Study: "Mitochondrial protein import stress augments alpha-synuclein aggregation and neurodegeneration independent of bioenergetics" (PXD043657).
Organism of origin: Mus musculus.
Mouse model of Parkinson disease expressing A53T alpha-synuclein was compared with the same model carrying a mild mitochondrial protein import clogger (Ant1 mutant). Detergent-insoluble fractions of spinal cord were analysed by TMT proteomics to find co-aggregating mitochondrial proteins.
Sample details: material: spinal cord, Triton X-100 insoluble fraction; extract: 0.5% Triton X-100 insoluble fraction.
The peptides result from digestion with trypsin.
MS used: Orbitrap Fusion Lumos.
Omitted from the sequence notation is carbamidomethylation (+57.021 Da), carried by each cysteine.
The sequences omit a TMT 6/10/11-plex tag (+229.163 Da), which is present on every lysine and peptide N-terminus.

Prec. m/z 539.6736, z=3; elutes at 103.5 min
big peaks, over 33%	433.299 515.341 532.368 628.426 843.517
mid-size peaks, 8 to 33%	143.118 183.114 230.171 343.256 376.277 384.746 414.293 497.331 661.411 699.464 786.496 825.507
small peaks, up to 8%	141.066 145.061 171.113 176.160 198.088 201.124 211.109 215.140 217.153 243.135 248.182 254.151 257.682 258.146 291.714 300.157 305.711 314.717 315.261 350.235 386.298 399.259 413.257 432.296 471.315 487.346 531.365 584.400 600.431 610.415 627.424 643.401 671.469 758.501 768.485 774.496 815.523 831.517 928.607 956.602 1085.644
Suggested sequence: IATLASGLEVGK, probability 0.99
Mods: only the fixed ones; Chemical formula: C67[13C]8H131N15[15N]2O21; Mass error: +4.6 ppm; Bonds covered: 11 of 11; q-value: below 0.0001; Taxon: Mus musculus
Marked peaks: y2 433.299, b4 628.426, y3 532.368, b7 843.517, b3 515.341, b5 699.464, y4 661.411, b7-H2O 825.507, tag ion 230.171, b6 786.496, y1 376.277, b2 414.293, b3-H2O 497.331, b1 343.256, GL-CO internal 143.118, b4-H2O 610.415, y4-H2O 643.401, a4 600.431, a1 315.261, b8 956.602, b6-H2O 768.485, LE internal 243.135, GL internal 171.113, b9 1085.644, TL internal 215.140, a8 928.607, a3 487.346, SGL internal 258.146, a6 758.501, a7 815.523, a5 671.469, y5 774.496, GLE internal 300.157, y6 831.517, a2 386.298, SG internal 145.061, y2++ 217.153